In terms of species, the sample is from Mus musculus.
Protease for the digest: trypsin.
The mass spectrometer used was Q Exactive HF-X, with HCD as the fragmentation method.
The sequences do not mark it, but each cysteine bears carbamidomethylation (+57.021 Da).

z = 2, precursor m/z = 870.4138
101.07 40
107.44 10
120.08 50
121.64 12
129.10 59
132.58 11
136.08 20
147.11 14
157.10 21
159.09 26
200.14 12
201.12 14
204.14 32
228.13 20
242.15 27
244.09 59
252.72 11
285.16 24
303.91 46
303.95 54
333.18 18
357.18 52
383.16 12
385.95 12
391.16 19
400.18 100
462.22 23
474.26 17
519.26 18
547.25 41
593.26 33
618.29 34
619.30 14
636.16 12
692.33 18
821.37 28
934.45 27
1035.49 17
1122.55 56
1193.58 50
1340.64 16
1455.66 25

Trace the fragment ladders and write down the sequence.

The precursor has m/z 870.4138 and charge 2+, which gives a neutral mass of 1738.813 Da.

y series, read from the C-terminus, beginning at water plus a proton (19.018):
y1 147.11: +128.09 = K
y2 204.14: +57.03 = G
y3 333.18: +129.04 = E
y4 462.22: +129.04 = E
y5 593.26: +131.04 = M
y6 692.33: +99.07 = V
y7 821.37: +129.04 = E
y8 934.45: +113.08 = L/I
y9 1035.49: +101.04 = T
y 1340.64: +305.15 = residues left unassigned
y 1455.66: +115.02 = D
How far from the last y ion to MH+? 284.16 = a gap that may be Q + R (this step gives no order)

b series, read from the N-terminus, starting from a proton (1.007):
b 157.10: +156.09 = a gap that may be R, or G + V (this step gives no order)
b 285.16: +128.06 = Q
b 400.18: +115.02 = D
b 547.25: +147.07 = F
b 618.29: +71.04 = A

From b 618.29, y 1035.49 and the neutral mass: 87.05 = S

That gives <156.09>QDFASTLEVMEEGK; these steps do not settle the rest. I and L are not distinguished.

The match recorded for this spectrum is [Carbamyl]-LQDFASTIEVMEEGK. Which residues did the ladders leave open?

[Carbamyl]-L weighs 156.090, for the gap of 156.09.
Its calculated mass is 1738.808 Da, and the precursor gives 1738.813.

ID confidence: 90%
Peak annotations:
| m/z | ion |
|---|---|
| 101.07 | imm Q |
| 120.08 | imm F |
| 129.10 | a1 |
| 147.11 | y1 |
| 157.10 | b1 |
| 204.14 | y2 |
| 244.09 | QD internal |
| 285.16 | b2 |
| 333.18 | y3 |
| 383.16 | b3-NH3 |
| 391.16 | QDF internal |
| 400.18 | b3 |
| 462.22 | y4 |
| 547.25 | b4 |
| 593.26 | y5 |
| 618.29 | b5 |
| 692.33 | y6 |
| 821.37 | y7 |
| 934.45 | y8 |
| 1035.49 | y9 |
| 1122.55 | y10 |
| 1193.58 | y11 |
| 1340.64 | y12 |
| 1455.66 | y13 |